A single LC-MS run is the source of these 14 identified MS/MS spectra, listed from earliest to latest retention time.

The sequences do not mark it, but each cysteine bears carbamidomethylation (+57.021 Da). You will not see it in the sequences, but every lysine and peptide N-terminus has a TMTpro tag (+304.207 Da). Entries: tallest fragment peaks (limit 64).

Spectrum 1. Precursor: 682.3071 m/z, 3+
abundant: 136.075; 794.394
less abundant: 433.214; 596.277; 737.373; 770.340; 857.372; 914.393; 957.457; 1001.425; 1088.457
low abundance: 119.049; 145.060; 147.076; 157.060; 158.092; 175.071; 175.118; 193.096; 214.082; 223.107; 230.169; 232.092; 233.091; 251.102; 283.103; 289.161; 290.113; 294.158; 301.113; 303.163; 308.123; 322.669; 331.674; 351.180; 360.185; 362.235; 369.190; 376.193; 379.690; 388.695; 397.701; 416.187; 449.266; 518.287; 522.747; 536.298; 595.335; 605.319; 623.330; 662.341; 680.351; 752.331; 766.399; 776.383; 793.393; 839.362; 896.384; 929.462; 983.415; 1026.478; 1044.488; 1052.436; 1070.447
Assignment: GSSSGGGYSSGSSSYGSGGR, 0.99
Mass error: -2.9 ppm
Share of listed intensity explained: 88%
Labelled peaks: immonium Y (136.075) | b7+ (794.394) | y10+ (914.393) | y12+ (1088.457) | y11+ (1001.425) | y8+ (770.340) | y5+ (433.214) | b6+ (737.373) | y9+ (857.372) | y6+ (596.277) | b8+ (957.457) | a8+ (929.462) | b5+ (680.351) | b4+ (623.330) | b2+ (449.266) | b3+ (536.298) | int(SSG-H2O) (214.082) | a7+ (766.399) | int(SS-H2O) (157.060) | y12-H2O+ (1070.447) | int(SG) (145.060) | y11-H2O+ (983.415) | y1+ (175.118) | b9+ (1044.488) | y3+ (289.161) | int(SS-CO) (147.076) | y4+ (376.193) | b3-H2O+ (518.287) | b1+ (362.235) | int(SS) (175.071) | y10-H2O+ (896.384) | int(YS) (251.102) | b7-H2O+ (776.383) | y1-NH3+ (158.092) | b4-H2O+ (605.319) | y5-NH3+ (416.187) | int(YS-CO) (223.107) | int(GYS) (308.123) | int(YS-H2O) (233.091) | int(GYS-H2O) (290.113) | b9-H2O+ (1026.478) | b5-H2O+ (662.341) | y8-H2O+ (752.331) | int(SSG) (232.092) | a4+ (595.335) | y9-H2O+ (839.362)

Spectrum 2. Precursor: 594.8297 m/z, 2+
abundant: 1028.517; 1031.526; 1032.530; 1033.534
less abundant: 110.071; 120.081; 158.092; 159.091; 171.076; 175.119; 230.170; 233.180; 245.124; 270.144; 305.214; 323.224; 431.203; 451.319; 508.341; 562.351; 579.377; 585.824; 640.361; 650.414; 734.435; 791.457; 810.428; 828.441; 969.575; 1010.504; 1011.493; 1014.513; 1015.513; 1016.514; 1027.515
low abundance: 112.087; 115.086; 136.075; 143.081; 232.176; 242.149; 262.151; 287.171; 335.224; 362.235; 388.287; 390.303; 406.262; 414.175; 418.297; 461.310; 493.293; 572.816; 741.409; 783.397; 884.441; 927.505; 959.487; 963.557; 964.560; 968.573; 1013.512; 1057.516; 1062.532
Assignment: TSFTSVSR, 0.99
Mass error: -1.9 ppm
Share of listed intensity explained: 21%
Labelled peaks: y1+ (175.119) | cleaved tag (305.214) | b5+ (828.441) | b5-H2O+ (810.428) | parent-H2O++ (585.824) | y2-NH3+ (245.124) | immonium F (120.081) | y1-NH3+ (158.092) | b3+ (640.361) | y7+ (783.397) | b1+ (406.262) | b2+ (493.293) | immonium R-NH3 (112.087) | y2+ (262.151) | b6+ (927.505) | b4+ (741.409)

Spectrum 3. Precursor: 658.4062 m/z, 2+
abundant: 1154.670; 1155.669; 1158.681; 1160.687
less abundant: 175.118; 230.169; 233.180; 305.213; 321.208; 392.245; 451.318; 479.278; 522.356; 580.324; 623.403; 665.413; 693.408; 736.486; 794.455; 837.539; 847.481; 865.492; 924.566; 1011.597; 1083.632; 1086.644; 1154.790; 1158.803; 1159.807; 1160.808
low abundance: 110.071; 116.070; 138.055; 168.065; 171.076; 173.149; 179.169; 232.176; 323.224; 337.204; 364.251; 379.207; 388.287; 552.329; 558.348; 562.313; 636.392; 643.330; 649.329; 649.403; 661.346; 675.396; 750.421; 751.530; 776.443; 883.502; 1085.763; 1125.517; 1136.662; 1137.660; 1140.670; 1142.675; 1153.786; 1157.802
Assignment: SSTITAK, 0.99
Mass error: -1.9 ppm
Share of listed intensity explained: 38%
Labelled peaks: y3+ (623.403) | b4+ (693.408) | y1+ (451.318) | b5+ (794.455) | b3+ (580.324) | y2+ (522.356) | b6+ (865.492) | cleaved tag (305.213) | b1+ (392.245) | y6+ (924.566) | a4+ (665.413) | y4+ (736.486) | b6-H2O+ (847.481) | b2+ (479.278) | y5+ (837.539) | b4-H2O+ (675.396) | b5-H2O+ (776.443) | b3-H2O+ (562.313) | a1+ (364.251) | a3+ (552.329) | parent-H2O++ (649.403)

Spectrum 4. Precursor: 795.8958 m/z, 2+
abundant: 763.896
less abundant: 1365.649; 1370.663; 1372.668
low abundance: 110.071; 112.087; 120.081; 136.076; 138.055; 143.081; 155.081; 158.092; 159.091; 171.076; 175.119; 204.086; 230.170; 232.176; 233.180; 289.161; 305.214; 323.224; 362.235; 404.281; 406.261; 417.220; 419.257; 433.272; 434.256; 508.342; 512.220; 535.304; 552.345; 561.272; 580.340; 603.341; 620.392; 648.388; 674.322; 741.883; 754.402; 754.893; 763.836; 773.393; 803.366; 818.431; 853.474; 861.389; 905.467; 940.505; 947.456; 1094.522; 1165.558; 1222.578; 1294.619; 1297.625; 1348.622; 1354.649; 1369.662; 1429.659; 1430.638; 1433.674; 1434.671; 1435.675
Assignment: GAFSSVSM[Oxidation]SGGAGR, 0.90
Mass error: -1.4 ppm
Share of listed intensity explained: 41%
Labelled peaks: parent-CH4SO++ (763.896) | y1+ (175.119) | cleaved tag (305.214) | b1+ (362.235) | a3+ (552.345) | b2+ (433.272) | y5+ (417.220) | b3+ (580.340) | y11-CH4SO+ (947.456) | y1-NH3+ (158.092) | b7+ (940.505) | b6+ (853.474) | y8-CH4SO+ (674.322) | immonium R-NH3 (112.087) | y13-CH4SO+ (1165.558) | immonium F (120.081) | y9-CH4SO+ (773.393) | b5+ (754.402) | y12-CH4SO+ (1094.522)

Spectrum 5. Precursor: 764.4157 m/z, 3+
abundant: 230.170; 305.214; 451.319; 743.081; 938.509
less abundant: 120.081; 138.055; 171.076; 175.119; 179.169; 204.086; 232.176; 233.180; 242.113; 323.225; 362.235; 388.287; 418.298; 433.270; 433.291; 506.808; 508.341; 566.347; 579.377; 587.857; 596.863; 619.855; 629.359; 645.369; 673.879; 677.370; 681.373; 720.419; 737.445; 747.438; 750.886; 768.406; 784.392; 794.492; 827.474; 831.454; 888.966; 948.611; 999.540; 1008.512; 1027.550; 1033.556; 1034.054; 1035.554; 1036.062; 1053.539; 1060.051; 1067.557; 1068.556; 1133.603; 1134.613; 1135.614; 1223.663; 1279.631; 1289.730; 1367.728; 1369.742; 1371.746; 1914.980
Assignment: QKM[Oxidation]PEDGLSDDK, 0.99
Mass error: -1.9 ppm
Share of listed intensity explained: 40%
Labelled peaks: y6+ (938.509) | y1+ (451.319) | parent-CH4SO+++ (743.081) | cleaved tag (305.214) | y2+ (566.347) | y4+ (768.406) | y7+ (1053.539) | b6++ (677.370) | b1+ (433.270) | y9+ (1279.631) | b5++ (619.855) | b2++ (433.291) | y3+ (681.373) | b3++ (506.808) | b3-CH4SO+ (948.611) | b6-CH4SO+ (1289.730)

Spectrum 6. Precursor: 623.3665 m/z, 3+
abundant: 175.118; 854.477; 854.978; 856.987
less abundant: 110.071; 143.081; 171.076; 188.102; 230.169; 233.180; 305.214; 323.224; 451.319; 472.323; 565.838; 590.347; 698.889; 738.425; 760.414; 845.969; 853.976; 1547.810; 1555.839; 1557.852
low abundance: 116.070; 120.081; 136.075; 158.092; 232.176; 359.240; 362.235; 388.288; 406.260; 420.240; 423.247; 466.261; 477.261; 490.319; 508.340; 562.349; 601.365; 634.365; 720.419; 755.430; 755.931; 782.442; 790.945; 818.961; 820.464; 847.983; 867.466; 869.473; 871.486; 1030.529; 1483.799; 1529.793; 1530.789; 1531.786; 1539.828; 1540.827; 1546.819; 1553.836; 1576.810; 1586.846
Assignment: TKYEHELALR, 0.99
Mass error: -1.9 ppm
Share of listed intensity explained: 26%
Labelled peaks: y1+ (175.118) | cleaved tag (305.214) | immonium H (110.071) | y4+ (472.323) | y6+ (738.425) | b4++ (565.838) | b6++ (698.889) | immonium Y (136.075) | y8+ (1030.529) | b5++ (634.365) | y1-NH3+ (158.092) | y3+ (359.240) | y6-H2O+ (720.419) | b7++ iso1 (755.931) | y7+ (867.466) | b8-NH3++ (782.442) | b1+ (406.260) | y5+ (601.365) | b7++ (755.430) | b8++ (790.945)

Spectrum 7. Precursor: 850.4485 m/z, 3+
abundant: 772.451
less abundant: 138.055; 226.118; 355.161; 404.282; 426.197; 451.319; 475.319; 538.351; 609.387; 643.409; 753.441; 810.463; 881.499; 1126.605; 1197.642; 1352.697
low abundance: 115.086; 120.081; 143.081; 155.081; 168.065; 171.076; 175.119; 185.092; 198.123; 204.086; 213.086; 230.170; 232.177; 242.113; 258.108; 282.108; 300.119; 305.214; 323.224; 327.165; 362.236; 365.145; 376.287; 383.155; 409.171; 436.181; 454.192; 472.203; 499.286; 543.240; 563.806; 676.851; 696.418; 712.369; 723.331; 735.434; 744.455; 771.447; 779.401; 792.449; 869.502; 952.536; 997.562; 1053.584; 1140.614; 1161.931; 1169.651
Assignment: VAPAEPQEAPDSTAAGGSASK, 0.99
Mass error: -1.2 ppm
Share of listed intensity explained: 82%
Labelled peaks: b5+ (772.451) | y6+ (810.463) | int(EPQ) (355.161) | b2+ (475.319) | y2+ (538.351) | y7+ (881.499) | b9+ (1197.642) | int(PQ) (226.118) | b1+ (404.282) | b8+ (1126.605) | b4+ (643.409) | y5+ (753.441) | y1+ (451.319) | y3+ (609.387) | int(AEPQ) (426.197) | y12+ (1352.697) | y4+ (696.418) | y8+ (952.536) | cleaved tag (305.214) | y12++ (676.851) | int(PD) (213.086) | int(AA-CO) (115.086) | a5+ (744.455) | int(PDS) (300.119) | b7+ (997.562) | int(PDSTAA) (543.240) | int(PDS-H2O) (282.108) | int(PD-CO) (185.092) | y10+ (1140.614) | int(QE) (258.108) | int(PQ-CO) (198.123) | a1+ (376.287) | y9+ (1053.584) | y6-H2O+ (792.449) | y13++ (712.369) | a9+ (1169.651) | b6+ (869.502) | y5-H2O+ (735.434) | int(AA) (143.081) | int(PDSTA) (472.203)

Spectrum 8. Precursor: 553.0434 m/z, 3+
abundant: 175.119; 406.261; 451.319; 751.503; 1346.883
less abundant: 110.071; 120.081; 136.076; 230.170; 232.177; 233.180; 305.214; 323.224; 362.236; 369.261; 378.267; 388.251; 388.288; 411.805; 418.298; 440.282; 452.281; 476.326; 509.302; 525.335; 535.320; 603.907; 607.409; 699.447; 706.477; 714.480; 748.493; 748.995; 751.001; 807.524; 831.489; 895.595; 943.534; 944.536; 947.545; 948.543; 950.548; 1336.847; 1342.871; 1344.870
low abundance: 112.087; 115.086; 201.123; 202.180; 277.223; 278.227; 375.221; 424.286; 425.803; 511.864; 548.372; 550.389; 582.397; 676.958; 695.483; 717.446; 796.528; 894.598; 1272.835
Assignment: KITVGVK, 0.85 or IKTGVVK, 0.05
Different peptides fit this precursor.
Mass error: -2.2 ppm
Share of listed intensity explained: 16%
Labelled peaks for the first candidate: y1+ (451.319) | cleaved tag (305.214) | y3+ (607.409) | y5+ (807.524) | b3++ (476.326) | y4+ (706.477) | b6++ (603.907) | b1++ (369.261) | y2+ (550.389) | b2++ (425.803)

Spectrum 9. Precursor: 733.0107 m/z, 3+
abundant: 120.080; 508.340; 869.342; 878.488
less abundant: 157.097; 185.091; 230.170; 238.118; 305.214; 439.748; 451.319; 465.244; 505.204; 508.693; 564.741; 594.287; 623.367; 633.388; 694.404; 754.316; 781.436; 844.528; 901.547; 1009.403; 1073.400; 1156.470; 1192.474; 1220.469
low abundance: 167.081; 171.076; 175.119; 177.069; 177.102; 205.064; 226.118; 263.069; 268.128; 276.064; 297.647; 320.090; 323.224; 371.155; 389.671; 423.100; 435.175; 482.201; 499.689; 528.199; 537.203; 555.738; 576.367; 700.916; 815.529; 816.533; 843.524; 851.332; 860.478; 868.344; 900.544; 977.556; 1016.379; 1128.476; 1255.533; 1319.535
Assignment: CECDM[Oxidation]GFVPSADGK, 0.99
Mass error: -2.0 ppm
Share of listed intensity explained: 73%
Labelled peaks: y6+ (878.488) | immonium F (120.080) | b4+ (869.342) | y2+ (508.340) | b6+ (1073.400) | y3+ (623.367) | y6++ (439.748) | y5+ (781.436) | b2+ (594.287) | y4+ (694.404) | b7-CH4SO+ (1156.470) | b1+ (465.244) | b3+ (754.316) | int(PS) (185.091) | b7+ (1220.469) | b6-CH4SO+ (1009.403) | y1+ (451.319) | int(PS-CO) (157.097) | cleaved tag (305.214) | a7+ (1192.474) | int(DM[Oxidation]) (263.069) | b8+ (1319.535) | int(PS-H2O) (167.081) | int(PSAD) (371.155) | b5+ (1016.379) | y7+ (977.556) | int(CDM[Oxidation]) (423.100) | y6-H2O+ (860.478) | b8-CH4SO+ (1255.533) | int(CD) (276.064) | b4-H2O+ (851.332) | int(M[Oxidation]G-CO) (177.069) | int(DM[Oxidation]G) (320.090) | int(M[Oxidation]G) (205.064)

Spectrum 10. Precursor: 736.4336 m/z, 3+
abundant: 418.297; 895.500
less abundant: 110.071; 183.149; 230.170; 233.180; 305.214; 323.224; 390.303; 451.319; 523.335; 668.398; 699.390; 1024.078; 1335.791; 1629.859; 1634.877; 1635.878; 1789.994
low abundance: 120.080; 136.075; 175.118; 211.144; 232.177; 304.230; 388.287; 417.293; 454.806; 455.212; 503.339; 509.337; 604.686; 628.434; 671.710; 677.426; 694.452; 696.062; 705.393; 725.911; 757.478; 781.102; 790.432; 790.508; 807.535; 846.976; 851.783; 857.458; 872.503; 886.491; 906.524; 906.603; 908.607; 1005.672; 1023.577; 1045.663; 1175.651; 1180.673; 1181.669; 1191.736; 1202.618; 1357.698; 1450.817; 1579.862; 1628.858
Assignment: IPIEDGSGEVVLSRK, 0.99
Mass error: -1.3 ppm
Share of listed intensity explained: 62%
Labelled peaks: b1+ (418.297) | y14++ (895.500) | a1+ (390.303) | cleaved tag (305.214) | y10++ (668.398) | y1+ (451.319) | int(PI-CO) (183.149) | y14+ (1789.994) | y10+ (1335.791) | y12++ (790.432) | b5+ (872.503) | y11+ (1450.817) | y3-NH3+ (677.426) | y5+ (906.603) | y4-NH3+ (790.508) | b3+ (628.434) | y11++ (725.911) | y12+ (1579.862) | y4+ (807.535) | y14-H2O++ (886.491) | y6++ (503.339) | int(PIED) (455.212) | b4+ (757.478) | int(PI) (211.144) | y13++ (846.976) | y6+ (1005.672) | b9+ (1202.618) | y8+ (1191.736) | y3+ (694.452)

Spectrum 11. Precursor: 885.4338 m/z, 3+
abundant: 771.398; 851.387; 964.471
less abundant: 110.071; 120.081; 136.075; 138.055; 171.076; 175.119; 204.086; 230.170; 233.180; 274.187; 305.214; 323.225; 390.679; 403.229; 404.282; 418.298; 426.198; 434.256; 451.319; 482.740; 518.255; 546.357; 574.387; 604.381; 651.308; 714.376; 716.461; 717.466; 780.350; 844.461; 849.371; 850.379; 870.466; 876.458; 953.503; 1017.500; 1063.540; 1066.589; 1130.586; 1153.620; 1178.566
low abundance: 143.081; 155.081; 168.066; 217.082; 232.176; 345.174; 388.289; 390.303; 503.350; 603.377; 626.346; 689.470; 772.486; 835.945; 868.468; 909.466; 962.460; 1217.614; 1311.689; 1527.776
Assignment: EGCEAIVDTGTSLM[Oxidation]VGPVDEVR, 0.99
Mass error: -3.9 ppm
Share of listed intensity explained: 53%
Labelled peaks: b5+ (851.387) | y7+ (771.398) | b6+ (964.471) | b4+ (780.350) | y8+ (870.466) | y1+ (175.119) | y6+ (714.376) | b7+ (1063.540) | cleaved tag (305.214) | y9-CH4SO+ (953.503) | y9+ (1017.500) | y2+ (274.187) | b8+ (1178.566) | y3+ (403.229) | y10-CH4SO+ (1066.589) | y11-CH4SO+ (1153.620) | b3+ (651.308) | b1+ (434.256) | y4+ (518.255) | y10+ (1130.586) | y13-CH4SO+ (1311.689) | y11+ (1217.614) | int(GP) (155.081) | int(DT) (217.082)

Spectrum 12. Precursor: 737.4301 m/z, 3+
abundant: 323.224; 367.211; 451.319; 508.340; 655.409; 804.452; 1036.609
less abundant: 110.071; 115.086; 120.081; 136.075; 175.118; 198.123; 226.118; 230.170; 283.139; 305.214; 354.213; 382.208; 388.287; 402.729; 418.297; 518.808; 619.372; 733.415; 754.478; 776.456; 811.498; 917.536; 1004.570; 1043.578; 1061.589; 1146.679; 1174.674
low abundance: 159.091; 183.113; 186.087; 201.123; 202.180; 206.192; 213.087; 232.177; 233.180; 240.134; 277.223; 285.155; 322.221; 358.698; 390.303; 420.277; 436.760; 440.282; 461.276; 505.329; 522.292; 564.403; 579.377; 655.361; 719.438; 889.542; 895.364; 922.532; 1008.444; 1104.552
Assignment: LSNNALSGLPQGVFGK, 0.99
Mass error: -1.4 ppm
Share of listed intensity explained: 69%
Labelled peaks: y3+ (655.409) | b5+ (804.452) | y2+ (508.340) | y1+ (451.319) | y7+ (1036.609) | b8+ (1061.589) | b4+ (733.415) | y5+ (811.498) | int(PQG) (283.139) | int(PQ) (226.118) | immonium F (120.081) | b1+ (418.297) | b3+ (619.372) | b9+ (1174.674) | cleaved tag (305.214) | b6+ (917.536) | int(PQGV) (382.208) | y7++ (518.808) | b8-H2O+ (1043.578) | y4+ (754.478) | a5+ (776.456) | a9+ (1146.679) | int(PQ-CO) (198.123) | b7+ (1004.570) | b2+ (505.329) | int(QGV) (285.155) | int(NA) (186.087) | int(LS) (201.123) | y6-NH3+ (922.532) | a6+ (889.542) | int(LS-H2O) (183.113) | a1+ (390.303)

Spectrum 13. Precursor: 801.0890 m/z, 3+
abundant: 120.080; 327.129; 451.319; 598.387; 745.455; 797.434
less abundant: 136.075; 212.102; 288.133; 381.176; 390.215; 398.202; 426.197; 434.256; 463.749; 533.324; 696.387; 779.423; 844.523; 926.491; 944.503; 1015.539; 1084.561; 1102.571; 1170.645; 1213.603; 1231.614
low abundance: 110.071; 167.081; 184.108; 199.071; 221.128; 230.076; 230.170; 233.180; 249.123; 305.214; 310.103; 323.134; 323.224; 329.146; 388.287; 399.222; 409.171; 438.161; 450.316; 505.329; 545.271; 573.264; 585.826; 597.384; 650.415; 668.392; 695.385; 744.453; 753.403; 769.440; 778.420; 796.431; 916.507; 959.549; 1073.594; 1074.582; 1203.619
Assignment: EVYTFASEPNDVFFK, 0.99
Mass error: -2.0 ppm
Share of listed intensity explained: 85%
Labelled peaks: y3+ (745.455) | immonium F (120.080) | int(PND) (327.129) | y2+ (598.387) | b4+ (797.434) | y1+ (451.319) | b3+ (696.387) | b4-H2O+ (779.423) | b6+ (1015.539) | b2+ (533.324) | b5+ (944.503) | b8+ (1231.614) | b1+ (434.256) | y7+ (1170.645) | int(PN) (212.102) | b8-H2O+ (1213.603) | b7-H2O+ (1084.561) | int(PNDV) (426.197) | b7+ (1102.571) | y4+ (844.523) | b5-H2O+ (926.491) | immonium Y (136.075) | cleaved tag (305.214) | y5+ (959.549) | a5+ (916.507) | y6+ (1073.594) | int(ND) (230.076) | y7++ (585.826) | a8+ (1203.619) | a3+ (668.392) | a2+ (505.329) | int(TF-CO) (221.128) | int(PNDVF) (573.264) | int(PN-CO) (184.108) | a4+ (769.440) | int(TF) (249.123) | a7+ (1074.582) | int(NDV) (329.146)

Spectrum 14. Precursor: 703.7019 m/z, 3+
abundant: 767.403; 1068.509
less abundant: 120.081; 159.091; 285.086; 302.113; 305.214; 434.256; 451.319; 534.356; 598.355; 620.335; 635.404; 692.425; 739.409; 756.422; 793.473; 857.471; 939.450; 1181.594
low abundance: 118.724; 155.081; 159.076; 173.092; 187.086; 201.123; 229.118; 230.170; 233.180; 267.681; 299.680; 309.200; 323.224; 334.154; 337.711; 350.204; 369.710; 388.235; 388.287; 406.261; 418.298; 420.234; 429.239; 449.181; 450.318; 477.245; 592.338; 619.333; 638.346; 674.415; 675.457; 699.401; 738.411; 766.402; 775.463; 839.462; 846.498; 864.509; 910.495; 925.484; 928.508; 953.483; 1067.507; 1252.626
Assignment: EWFWDLATGTM[Oxidation]K, 0.99
Mass error: -2.8 ppm
Share of listed intensity explained: 83%
Labelled peaks: b5+ (1068.509) | b3+ (767.403) | immonium W (159.091) | y1+ (451.319) | b2+ (620.335) | b1+ (434.256) | immonium F (120.081) | int(WD) (302.113) | y4-CH4SO+ (692.425) | y2+ (598.355) | y4+ (756.422) | y2-CH4SO+ (534.356) | y5-CH4SO+ (793.473) | a3+ (739.409) | y5+ (857.471) | b6+ (1181.594) | y3-CH4SO+ (635.404) | cleaved tag (305.214) | y4-H2O++ (369.710) | y2-CH4SO++ (267.681) | y3+ (699.401) | b4+ (953.483) | y2++ (299.680) | y5-H2O++ (420.234) | y3++ (350.204) | int(DL-CO) (201.123) | int(FWD) (449.181) | y6-CH4SO+ (864.509) | int(TG) (159.076) | a2+ (592.338) | b7+ (1252.626) | y4-H2O+ (738.411) | int(WF) (334.154) | y5-H2O+ (839.462) | int(DL) (229.118) | y6-H2O+ (910.495) | a4+ (925.484) | y6+ (928.508) | y5++ (429.239) | int(AT-H2O) (155.081) | int(AT) (173.092) | a1+ (406.261)

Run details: The sample under study is from Homo sapiens. Cleavage enzyme: trypsin. Peptides were fragmented with HCD and the spectra were recorded on Orbitrap Exploris 480.